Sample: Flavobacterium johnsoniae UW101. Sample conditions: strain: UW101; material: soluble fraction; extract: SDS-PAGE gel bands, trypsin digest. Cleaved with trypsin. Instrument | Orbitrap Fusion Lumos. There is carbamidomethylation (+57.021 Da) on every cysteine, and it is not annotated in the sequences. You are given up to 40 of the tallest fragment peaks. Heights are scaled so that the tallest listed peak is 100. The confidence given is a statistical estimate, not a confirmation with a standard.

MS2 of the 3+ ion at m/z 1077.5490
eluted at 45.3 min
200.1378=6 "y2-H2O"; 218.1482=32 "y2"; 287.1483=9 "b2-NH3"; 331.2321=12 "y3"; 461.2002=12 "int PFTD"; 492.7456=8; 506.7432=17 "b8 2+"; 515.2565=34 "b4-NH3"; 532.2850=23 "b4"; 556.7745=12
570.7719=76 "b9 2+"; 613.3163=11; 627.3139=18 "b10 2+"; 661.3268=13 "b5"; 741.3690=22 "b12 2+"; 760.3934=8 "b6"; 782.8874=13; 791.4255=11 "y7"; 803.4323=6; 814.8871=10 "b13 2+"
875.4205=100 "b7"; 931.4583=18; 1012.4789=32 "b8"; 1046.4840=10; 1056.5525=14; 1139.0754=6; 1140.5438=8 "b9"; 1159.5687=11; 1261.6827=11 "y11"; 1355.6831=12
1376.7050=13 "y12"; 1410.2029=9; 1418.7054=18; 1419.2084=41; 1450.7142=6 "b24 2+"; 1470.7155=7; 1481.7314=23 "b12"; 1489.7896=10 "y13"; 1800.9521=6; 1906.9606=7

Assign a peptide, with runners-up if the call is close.
1. FRLDEVDHQILDM(ox)LIDNTRVPFTDIAK (confident)

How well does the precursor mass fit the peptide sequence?
-5.9 ppm, based on a calculated m/z of 1077.5553.